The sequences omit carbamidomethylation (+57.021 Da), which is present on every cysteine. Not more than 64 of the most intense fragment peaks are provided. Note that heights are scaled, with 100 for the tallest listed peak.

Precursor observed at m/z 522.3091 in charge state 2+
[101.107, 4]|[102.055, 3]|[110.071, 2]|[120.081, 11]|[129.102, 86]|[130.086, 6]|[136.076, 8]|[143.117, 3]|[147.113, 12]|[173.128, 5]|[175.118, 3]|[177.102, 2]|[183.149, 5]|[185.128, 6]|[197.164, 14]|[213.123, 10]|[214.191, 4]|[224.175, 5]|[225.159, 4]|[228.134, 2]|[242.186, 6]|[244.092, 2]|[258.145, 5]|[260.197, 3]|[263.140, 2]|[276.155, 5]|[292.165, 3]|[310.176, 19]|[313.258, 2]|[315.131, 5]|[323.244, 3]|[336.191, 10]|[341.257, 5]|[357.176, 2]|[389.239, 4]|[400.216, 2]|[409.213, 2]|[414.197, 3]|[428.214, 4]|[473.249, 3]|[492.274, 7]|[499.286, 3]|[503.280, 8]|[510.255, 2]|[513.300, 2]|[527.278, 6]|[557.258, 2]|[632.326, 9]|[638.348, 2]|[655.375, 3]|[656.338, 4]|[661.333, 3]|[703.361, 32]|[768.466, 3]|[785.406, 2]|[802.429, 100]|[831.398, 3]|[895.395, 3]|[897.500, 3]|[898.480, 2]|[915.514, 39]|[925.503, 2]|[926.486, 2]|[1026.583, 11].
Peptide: KIVAENLEK
How sure: 0.99
Next best: none
Modifications: none
Mass error: +1.3 ppm
Matched intensity: 70%
Bond coverage: 8 of 8
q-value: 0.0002
Measured neutral mass: 1042.604 Da
Stretches of unproven order: none
Explained peaks:
[101.107, 4] a1|[102.055, 3] imm. E|[110.071, 2] ?|[120.081, 11] ?|[129.102, 86] y1-H2O|[130.086, 6] y1-NH3|[136.076, 8] ?|[143.117, 3] ?|[147.113, 12] y1|[173.128, 5] ?|[175.118, 3] ?|[177.102, 2] ?|[183.149, 5] ?|[185.128, 6] ?|[197.164, 14] ?|[213.123, 10] ?|[214.191, 4] a2|[224.175, 5] b2-H2O|[225.159, 4] b2-NH3|[228.134, 2] int(NL)|[242.186, 6] b2|[244.092, 2] int(EN)|[258.145, 5] y2-H2O|[260.197, 3] ?|[263.140, 2] ?|[276.155, 5] y2|[292.165, 3] ?|[310.176, 19] ?|[313.258, 2] a3|[315.131, 5] int(AEN)|[323.244, 3] b3-H2O|[336.191, 10] ?|[341.257, 5] b3|[357.176, 2] int(ENL)|[389.239, 4] y3|[400.216, 2] ?|[409.213, 2] ?|[414.197, 3] int(VAEN)|[428.214, 4] int(AENL)|[473.249, 3] ?|[492.274, 7] ?|[499.286, 3] ?|[503.280, 8] y4|[510.255, 2] ?|[513.300, 2] precursor-H2O^2|[527.278, 6] ?|[557.258, 2] ?|[632.326, 9] y5|[638.348, 2] b6-NH3|[655.375, 3] b6|[656.338, 4] ?|[661.333, 3] ?|[703.361, 32] y6|[768.466, 3] b7|[785.406, 2] y7-NH3|[802.429, 100] y7|[831.398, 3] ?|[895.395, 3] ?|[897.500, 3] b8|[898.480, 2] y8-NH3|[915.514, 39] y8|[925.503, 2] ?|[926.486, 2] ?|[1026.583, 11] ?.

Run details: Enzyme used for proteolysis: trypsin. The instrument in this experiment was Orbitrap Fusion Lumos.